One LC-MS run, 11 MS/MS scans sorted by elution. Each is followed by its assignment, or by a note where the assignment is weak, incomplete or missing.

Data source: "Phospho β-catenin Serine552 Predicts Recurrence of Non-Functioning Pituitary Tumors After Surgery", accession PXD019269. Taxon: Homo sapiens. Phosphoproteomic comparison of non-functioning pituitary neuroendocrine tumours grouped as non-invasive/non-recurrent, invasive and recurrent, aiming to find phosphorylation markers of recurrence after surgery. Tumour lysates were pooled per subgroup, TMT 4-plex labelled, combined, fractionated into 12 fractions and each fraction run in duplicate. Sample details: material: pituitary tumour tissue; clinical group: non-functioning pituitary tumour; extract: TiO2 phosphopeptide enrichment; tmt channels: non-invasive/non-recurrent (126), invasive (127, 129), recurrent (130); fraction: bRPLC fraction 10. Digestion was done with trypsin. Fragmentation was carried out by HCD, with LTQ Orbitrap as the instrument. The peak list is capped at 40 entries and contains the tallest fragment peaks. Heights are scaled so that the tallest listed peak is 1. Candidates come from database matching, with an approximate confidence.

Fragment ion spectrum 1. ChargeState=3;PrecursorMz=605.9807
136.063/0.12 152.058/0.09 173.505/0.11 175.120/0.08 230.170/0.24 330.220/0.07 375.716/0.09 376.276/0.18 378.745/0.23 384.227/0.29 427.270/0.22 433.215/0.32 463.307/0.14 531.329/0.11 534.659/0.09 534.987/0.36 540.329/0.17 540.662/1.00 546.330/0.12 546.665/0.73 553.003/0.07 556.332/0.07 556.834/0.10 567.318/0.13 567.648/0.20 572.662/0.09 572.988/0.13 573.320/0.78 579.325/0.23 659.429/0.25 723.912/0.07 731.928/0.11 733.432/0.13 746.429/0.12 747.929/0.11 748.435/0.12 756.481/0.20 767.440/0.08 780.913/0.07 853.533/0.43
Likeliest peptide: [TMT6plex]-S[Phospho]RSRS[Phospho]PPPVSK[TMT6plex] - 0.75; or [TMT6plex]-SRS[Phospho]RS[Phospho]PPPVSK[TMT6plex] - 0.15; or [TMT6plex]-S[Phospho]RS[Phospho]RSPPPVSK[TMT6plex] - 0.05
The peaks do not settle the modification site.
Assigned peaks (best match):
y1 376.276
y2 463.307
y4 659.429
y4²⁺ 330.220
y5 756.481
y5²⁺ 378.745
y6 853.533
y6²⁺ 427.270
b5-H3PO4²⁺ 433.215
p-H3PO4³⁺ 573.320
cleaved tag 230.170

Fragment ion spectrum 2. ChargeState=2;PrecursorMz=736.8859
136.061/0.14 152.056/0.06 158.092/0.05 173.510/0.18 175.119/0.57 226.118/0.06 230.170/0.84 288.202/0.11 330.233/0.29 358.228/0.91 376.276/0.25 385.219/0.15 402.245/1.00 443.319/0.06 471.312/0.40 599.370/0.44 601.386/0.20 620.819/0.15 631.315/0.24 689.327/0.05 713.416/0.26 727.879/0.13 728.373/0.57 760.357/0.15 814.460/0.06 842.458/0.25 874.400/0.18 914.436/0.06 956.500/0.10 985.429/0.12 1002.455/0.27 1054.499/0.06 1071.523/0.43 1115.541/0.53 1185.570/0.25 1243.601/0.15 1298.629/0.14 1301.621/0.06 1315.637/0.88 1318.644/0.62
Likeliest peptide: [TMT6plex]-QLQNENDNLR - 0.99
Assigned peaks:
y1 175.119
y2 288.202
y3 402.245
y5 631.315
y6 760.357
y7 874.400
y8 1002.455
y9 1115.541
b1 358.228
b2 471.312
b3 599.370
b4 713.416
b5 842.458
b6 956.500
b7 1071.523
b8 1185.570
y1-NH3 158.092
y3-NH3 385.219
y8-NH3 985.429
b7-NH3 1054.499
a1 330.233
a2 443.319
a5 814.460
p-H2O²⁺ 727.879
p-NH3²⁺ 728.373
cleaved tag 230.170

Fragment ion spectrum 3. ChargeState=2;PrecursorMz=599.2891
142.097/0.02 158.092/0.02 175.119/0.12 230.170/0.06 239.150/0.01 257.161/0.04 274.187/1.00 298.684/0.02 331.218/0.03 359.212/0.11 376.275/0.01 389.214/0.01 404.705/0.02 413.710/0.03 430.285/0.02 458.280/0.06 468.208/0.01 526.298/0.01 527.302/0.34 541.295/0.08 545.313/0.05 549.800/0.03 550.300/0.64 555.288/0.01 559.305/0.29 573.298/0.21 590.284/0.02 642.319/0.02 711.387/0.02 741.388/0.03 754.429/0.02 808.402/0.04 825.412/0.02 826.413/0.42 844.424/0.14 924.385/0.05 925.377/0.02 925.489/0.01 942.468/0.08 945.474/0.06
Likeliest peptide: [TMT6plex]-EVS[Phospho]PSDVR - 0.90; or [TMT6plex]-EVSPS[Phospho]DVR - 0.05
The peaks do not settle the modification site.
Assigned peaks (best match):
y1 175.119
y2 274.187
y3 389.214
y5 573.298
b1 359.212
b2 458.280
b6 924.385
y1-NH3 158.092
y2-NH3 257.161
y5-H2O 555.288
y6-H3PO4 642.319
y7-H3PO4 741.388
b3-H3PO4 527.302
b5-H3PO4 711.387
b6-H3PO4 826.413
b7-H3PO4 925.489
a1 331.218
a2 430.285
p-H3PO4²⁺ 550.300
p-H2O²⁺ 590.284
cleaved tag 230.170

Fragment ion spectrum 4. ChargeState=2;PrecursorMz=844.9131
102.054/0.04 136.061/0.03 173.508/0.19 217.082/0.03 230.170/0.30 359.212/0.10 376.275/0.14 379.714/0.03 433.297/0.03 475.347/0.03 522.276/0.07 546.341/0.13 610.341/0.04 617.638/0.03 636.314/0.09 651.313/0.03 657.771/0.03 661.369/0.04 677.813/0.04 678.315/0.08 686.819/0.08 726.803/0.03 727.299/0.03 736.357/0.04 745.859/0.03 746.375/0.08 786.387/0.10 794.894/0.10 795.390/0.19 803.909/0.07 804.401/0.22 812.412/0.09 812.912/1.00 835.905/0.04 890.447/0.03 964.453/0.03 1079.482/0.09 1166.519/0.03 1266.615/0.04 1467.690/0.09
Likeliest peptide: [TMT6plex]-EYNVNDDSM[Oxidation]K[TMT6plex] - 0.99
Assigned peaks:
y1 376.275
y3 610.341
b1 359.212
b2 522.276
b3 636.314
b6 964.453
b7 1079.482
b8 1166.519
y3-CH4SO 546.341
y4-CH4SO 661.369
y9-CH4SO 1266.615
p-CH4SO²⁺ 812.912
p-H2O²⁺ 835.905
imm. E 102.054
cleaved tag 230.170

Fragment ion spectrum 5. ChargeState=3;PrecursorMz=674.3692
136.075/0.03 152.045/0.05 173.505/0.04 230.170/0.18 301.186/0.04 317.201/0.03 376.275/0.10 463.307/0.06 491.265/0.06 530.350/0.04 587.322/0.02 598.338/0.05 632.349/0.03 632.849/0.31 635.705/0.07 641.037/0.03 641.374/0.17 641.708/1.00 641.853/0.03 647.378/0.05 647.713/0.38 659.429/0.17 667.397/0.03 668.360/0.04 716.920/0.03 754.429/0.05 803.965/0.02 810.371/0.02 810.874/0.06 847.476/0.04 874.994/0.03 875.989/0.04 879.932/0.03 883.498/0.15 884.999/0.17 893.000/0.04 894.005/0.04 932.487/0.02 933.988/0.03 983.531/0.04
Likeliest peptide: [TMT6plex]-SSSPYSK[TMT6plex]S[Phospho]PVSK[TMT6plex] - 0.98
Assigned peaks:
y1 376.275
y2 463.307
y4 659.429
b1 317.201
b3 491.265
b7²⁺ 598.338
y11-H3PO4²⁺ 803.965
b8-H3PO4²⁺ 632.849
p-H3PO4³⁺ 641.708
p-H2O³⁺ 668.360
imm. Y 136.075
cleaved tag 230.170

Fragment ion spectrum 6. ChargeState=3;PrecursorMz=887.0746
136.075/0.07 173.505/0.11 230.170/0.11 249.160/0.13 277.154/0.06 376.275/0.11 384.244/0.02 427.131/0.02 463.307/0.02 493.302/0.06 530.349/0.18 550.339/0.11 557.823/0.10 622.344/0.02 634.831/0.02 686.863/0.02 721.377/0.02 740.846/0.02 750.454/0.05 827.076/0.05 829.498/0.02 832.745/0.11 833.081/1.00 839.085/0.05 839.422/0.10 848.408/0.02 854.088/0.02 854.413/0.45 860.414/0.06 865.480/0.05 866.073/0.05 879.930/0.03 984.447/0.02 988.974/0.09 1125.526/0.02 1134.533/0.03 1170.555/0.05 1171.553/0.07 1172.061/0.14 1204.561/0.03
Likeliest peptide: [TMT6plex]-M[Oxidation]AHGYGEES[Phospho]EEERGLEPGK[TMT6plex] - 0.95; or [TMT6plex]-M[Oxidation]AHGY[Phospho]GEESEEERGLEPGK[TMT6plex] - 0.05
The peaks do not settle the modification site.
Assigned peaks (best match):
y1 376.275
y3 530.349
y6 829.498
y7²⁺ 493.302
y8²⁺ 557.823
y9²⁺ 622.344
y10²⁺ 686.863
y11-H3PO4²⁺ 721.377
y16-H3PO4²⁺ 988.974
b2-CH4SO 384.244
p-H3PO4³⁺ 854.413
imm. Y 136.075
cleaved tag 230.170

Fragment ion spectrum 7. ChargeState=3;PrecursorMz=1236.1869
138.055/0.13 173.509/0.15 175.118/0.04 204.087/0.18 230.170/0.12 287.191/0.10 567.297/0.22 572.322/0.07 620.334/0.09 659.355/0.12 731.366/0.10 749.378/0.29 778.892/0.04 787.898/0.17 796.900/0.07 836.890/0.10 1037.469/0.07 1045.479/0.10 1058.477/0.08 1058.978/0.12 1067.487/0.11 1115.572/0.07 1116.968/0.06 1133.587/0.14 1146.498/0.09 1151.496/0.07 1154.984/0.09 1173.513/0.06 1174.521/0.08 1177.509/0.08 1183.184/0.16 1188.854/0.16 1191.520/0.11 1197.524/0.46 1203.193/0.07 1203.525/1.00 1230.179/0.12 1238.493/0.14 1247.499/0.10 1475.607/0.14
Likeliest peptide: [TMT6plex]-GPTSSPC[Carbamidomethyl]EEEGDEGEEDRT[Phospho]SDLRDEASSVTR - 0.45; or [TMT6plex]-GPTSSPC[Carbamidomethyl]EEEGDEGEEDRTS[Phospho]DLRDEASSVTR - 0.45
The peaks do not settle the modification site.
Assigned peaks (best match):
y1 175.118
y6 620.334
y7 749.378
y10 1133.587
y10²⁺ 567.297
y14²⁺ 836.890
b1 287.191
b4 572.322
b5 659.355
b8 1045.479
b9 1174.521
b12 1475.607
y7-H2O 731.366
y10-H2O 1115.572
y14-H3PO4²⁺ 787.898
y19-H3PO4²⁺ 1067.487
b21-H3PO4²⁺ 1238.493
p-H3PO4³⁺ 1203.525
p-H2O³⁺ 1230.179
cleaved tag 230.170

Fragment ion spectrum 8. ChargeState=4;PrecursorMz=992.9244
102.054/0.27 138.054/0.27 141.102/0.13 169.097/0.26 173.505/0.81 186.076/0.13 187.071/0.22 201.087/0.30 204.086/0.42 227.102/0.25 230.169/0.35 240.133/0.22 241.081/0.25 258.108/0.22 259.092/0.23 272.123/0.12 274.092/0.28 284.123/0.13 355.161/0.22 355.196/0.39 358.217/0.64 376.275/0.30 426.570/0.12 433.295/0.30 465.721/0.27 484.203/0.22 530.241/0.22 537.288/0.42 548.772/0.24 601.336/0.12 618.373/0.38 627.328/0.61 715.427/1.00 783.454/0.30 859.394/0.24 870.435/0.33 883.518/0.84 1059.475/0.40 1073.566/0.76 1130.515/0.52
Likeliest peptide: [TMT6plex]-EAELES[Phospho]PEVM[Oxidation]PEEEDEDDEDGGEEAPAPGGAGK[TMT6plex] - 0.60
Assigned peaks:
y1 376.275
y2 433.295
y5 618.373
y6 715.427
y6²⁺ 358.217
y8 883.518
b6-H3PO4 870.435
int APA 240.133
imm. E 102.054
cleaved tag 230.169

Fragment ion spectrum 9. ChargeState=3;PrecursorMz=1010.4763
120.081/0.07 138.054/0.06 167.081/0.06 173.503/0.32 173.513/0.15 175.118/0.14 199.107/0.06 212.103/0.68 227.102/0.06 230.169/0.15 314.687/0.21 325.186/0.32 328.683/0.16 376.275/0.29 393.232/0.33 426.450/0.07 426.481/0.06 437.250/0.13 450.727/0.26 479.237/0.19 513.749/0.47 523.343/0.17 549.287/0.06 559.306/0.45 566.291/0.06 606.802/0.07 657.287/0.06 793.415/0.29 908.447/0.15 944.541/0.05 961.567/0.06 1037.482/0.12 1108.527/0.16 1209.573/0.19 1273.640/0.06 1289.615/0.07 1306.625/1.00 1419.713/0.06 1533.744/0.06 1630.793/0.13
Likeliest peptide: [TMT6plex]-YPS[Phospho]PPM[Oxidation]GSVSAPNLPTAEDNLEYVR - 0.99
Assigned peaks:
y1 175.118
y3 437.250
y4 566.291
y6 793.415
y7 908.447
y8 1037.482
y9 1108.527
y10 1209.573
y11 1306.625
y12 1419.713
y13 1533.744
y14 1630.793
b1 393.232
b3 657.287
y11-NH3 1289.615
b3-H3PO4 559.306
int PT 199.107
int PN 212.103
int PNL 325.186
cleaved tag 230.169

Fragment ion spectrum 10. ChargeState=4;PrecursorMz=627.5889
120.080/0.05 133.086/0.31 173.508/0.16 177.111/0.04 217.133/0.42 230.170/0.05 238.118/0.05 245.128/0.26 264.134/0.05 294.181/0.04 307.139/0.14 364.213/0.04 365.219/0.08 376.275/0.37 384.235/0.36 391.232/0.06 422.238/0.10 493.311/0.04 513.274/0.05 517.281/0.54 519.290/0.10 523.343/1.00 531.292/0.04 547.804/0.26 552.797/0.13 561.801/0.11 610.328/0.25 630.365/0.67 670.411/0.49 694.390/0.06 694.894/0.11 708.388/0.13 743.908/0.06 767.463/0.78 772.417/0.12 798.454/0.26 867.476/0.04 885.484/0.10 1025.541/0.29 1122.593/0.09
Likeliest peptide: [TMT6plex]-ATDIPASAS[Phospho]PPPVAGVPFFK[TMT6plex] - 0.95
Assigned peaks:
y1 376.275
y2 523.343
y3 670.411
y4 767.463
y4²⁺ 384.235
b3 517.281
b4 630.365
b6 798.454
b7 885.484
b7-H2O 867.476
b9-H3PO4 1025.541
b10-H3PO4 1122.593
int PF-CO 217.133
int PF 245.128
int PPV 294.181
int PPVA 365.219
int PPPV 391.232
int PPVAG 422.238
int PPPVAG 519.290
imm. F 120.080
cleaved tag 230.170

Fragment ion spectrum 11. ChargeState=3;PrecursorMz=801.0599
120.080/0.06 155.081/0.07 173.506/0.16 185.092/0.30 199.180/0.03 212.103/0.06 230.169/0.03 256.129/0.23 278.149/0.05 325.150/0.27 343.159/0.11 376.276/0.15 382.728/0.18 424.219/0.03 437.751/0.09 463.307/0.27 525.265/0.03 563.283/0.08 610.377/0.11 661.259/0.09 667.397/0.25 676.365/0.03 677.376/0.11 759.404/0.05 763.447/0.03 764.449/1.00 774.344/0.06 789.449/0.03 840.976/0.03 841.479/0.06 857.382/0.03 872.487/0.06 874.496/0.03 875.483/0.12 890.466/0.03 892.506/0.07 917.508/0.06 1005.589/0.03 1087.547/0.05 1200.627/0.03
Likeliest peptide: [Acetyl]-AAASVT[Phospho]PPGS[Phospho]LELLQPGFSK[TMT6plex] - 0.95
Assigned peaks:
y1 376.276
y2 463.307
y3 610.377
y4 667.397
y5 764.449
y5²⁺ 382.728
y6 892.506
y7 1005.589
b2 185.092
b3 256.129
b4 343.159
y6-H2O 874.496
y6-NH3 875.483
y6-H2O²⁺ 437.751
y14-H3PO4²⁺ 840.976
b4-H2O 325.150
b5-H2O 424.219
b6-H3PO4 525.265
int PG 155.081
int PPGS[Phospho]LE 661.259
imm. F 120.080
cleaved tag 230.169
y14-H3PO4²⁺ iso1 841.479